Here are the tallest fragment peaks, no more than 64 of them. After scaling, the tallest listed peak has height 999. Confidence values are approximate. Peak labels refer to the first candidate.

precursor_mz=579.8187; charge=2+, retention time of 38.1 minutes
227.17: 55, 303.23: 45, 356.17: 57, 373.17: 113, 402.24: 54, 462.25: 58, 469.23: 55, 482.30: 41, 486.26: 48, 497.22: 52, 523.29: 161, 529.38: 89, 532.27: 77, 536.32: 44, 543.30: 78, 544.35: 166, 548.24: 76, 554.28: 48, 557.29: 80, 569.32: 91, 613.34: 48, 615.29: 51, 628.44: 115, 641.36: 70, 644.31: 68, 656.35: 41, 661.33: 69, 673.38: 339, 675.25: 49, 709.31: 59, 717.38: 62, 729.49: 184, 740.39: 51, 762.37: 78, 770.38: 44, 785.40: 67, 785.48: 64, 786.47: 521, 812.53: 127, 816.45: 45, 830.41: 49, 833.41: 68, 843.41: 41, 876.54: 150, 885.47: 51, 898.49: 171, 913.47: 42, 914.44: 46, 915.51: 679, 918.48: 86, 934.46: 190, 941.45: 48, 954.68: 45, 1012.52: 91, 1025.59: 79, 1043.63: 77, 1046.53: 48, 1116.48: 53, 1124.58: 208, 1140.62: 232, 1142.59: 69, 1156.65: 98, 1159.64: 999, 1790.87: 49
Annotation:
544.35,y5
673.38,y6
786.47,y7
915.51,y8
1043.63,y9
373.17,b3
486.26,b4
615.29,b5
785.40,b7
913.47,b8
1012.52,b9
656.35,y6-NH3
898.49,y8-NH3
1025.59,y9-H2O
469.23,b4-NH3
Shortlist:
#1 DKELEGLQVK, 99%
Modifications: none | Theoretical neutral mass: 1157.6292 Da | Precursor error: -5.5 ppm | Species: Homo sapiens | Observed mass: 1157.623 Da

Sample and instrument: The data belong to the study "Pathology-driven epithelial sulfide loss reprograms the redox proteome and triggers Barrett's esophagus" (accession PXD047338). The analysed material came from Homo sapiens. Experimental condition: material: esophageal biopsy. enzyme=trypsin. Data were collected on timsTOF Pro 2.